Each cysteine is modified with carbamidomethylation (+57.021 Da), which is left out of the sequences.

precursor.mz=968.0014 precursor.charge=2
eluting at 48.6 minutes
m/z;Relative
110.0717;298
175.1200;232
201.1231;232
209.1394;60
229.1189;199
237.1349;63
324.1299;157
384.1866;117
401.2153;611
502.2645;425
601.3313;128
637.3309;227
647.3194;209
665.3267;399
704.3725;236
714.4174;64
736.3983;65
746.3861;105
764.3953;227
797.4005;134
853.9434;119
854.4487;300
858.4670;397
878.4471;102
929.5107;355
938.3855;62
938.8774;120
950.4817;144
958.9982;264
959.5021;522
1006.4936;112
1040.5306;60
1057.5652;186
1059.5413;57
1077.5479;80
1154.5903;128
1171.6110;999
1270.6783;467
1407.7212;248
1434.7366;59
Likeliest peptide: EVLGEHVNQAGSLVTPER - confident
Modifications: none | Chemical formula: C82H135N25O29 | Monoisotopic mass: 1933.9858 Da | Explained intensity: 92% | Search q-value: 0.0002 | Source protein: Alanine--tRNA ligase (alaS, Q18BE7) | Species: Clostridioides difficile | Neutral mass: 1933.988 Da | Stretches of unproven order: E1-V2, G4-E5, G11-S12, P16-E17
Peak assignments: y11 (1171.6110), y3 (401.2153), p-17^2 (959.5021), y12 (1270.6783), y4 (502.2645), b6 (665.3267), y8 (858.4670), y9 (929.5107), imm. H (110.0717), p-18^2 (958.9982), y13 (1407.7212), y13^2 (704.3725), y1 (175.1200), a2 (201.1231), a6 (637.3309), b7 (764.3953), b6-18 (647.3194), b2 (229.1189), y10 (1057.5652), int GEH (324.1299), y15^2 (797.4005), y5 (601.3313), y11-17 (1154.5903), y16^2 (853.9434), y3-17 (384.1866), b9 (1006.4936), b7-18 (746.3861), b8 (878.4471), b10 (1077.5479), a7 (736.3983), y6 (714.4174), int HV (237.1349), y10-17 (1040.5306), int HV-28 (209.1394)

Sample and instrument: Organism: Clostridioides difficile 630. The sample: strain: 630; material: spores; extract: total spore proteins, urea 8 M. Enzyme used for proteolysis: trypsin. Which instrument and fragmentation? Q Exactive HF and HCD.